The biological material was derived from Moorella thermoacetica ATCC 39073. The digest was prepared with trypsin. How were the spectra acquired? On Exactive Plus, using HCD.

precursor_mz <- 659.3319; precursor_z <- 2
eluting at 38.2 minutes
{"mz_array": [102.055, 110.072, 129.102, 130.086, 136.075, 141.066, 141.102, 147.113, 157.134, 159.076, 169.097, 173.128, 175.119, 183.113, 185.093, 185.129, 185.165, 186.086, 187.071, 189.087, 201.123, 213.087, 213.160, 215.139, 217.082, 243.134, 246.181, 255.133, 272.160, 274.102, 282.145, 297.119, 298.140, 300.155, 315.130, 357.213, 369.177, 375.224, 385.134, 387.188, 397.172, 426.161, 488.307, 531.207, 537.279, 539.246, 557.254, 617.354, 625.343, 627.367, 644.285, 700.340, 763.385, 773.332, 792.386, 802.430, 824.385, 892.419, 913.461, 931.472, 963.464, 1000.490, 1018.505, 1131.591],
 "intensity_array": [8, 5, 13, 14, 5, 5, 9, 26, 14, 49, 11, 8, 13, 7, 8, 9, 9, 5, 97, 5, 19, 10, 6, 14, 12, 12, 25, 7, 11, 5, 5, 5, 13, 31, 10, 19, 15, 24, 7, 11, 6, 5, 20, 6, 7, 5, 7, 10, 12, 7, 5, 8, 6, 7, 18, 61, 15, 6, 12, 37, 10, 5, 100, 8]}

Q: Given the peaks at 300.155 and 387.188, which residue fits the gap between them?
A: The two peaks differ by 87.033; this matches serine (S), residue mass 87.032.

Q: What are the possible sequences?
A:
  DALSEGQEIEVK 99%

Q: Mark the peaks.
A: y1+ 147.113 | y2+ 246.181 | y3+ 375.224 | y4+ 488.307 | y5+ 617.354 | y7+ 802.430 | y8+ 931.472 | y9+ 1018.505 | y10+ 1131.591 | b2+ 187.071 | b3+ 300.155 | b4+ 387.188 | y1-H2O+ 129.102 | y1-NH3+ 130.086 | y3-H2O+ 357.213 | y8-H2O+ 913.461 | y9-H2O+ 1000.490 | b3-H2O+ 282.145 | b4-H2O+ 369.177 | a2+ 159.076 | a3+ 272.160 | int AL-CO 157.134 | int LS-CO 173.128 | int LS-H2O 183.113 | int AL 185.129 | int GQ 186.086 | int SE-CO 189.087 | int LS 201.123 | int EI-CO 215.139 | int SE 217.082 | int EI 243.134 | int SEG 274.102 | int EGQ-H2O 297.119 | int EGQ 315.130 | imm. E 102.055